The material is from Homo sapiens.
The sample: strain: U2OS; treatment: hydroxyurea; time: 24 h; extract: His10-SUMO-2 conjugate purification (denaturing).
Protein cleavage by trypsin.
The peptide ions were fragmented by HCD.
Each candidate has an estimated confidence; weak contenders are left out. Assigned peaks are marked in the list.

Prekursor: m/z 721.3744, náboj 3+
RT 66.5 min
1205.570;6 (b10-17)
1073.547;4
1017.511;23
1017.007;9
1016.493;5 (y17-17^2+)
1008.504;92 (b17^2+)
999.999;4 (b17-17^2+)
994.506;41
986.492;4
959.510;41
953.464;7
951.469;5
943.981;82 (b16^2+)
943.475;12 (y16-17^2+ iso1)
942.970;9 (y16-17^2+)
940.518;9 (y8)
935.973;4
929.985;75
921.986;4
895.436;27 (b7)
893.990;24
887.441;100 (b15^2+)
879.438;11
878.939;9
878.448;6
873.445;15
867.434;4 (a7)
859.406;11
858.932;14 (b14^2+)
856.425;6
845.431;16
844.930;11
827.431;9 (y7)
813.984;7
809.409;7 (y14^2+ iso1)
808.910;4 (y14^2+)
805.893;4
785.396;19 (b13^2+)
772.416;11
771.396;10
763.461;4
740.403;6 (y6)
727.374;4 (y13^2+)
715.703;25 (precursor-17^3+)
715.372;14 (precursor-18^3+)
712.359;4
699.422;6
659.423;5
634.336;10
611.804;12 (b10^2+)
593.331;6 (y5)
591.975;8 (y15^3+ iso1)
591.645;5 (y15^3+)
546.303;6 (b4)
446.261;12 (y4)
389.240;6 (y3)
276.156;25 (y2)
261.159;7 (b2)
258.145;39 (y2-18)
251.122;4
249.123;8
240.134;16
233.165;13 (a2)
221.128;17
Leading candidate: LFERYGENGRLSFFGLEK [0.99]
Modified residues: none | Formula: C100H148N26O28 | Theoretical neutral mass: 2161.0956 Da | Organism: Homo sapiens | Neutral mass: 2161.101 Da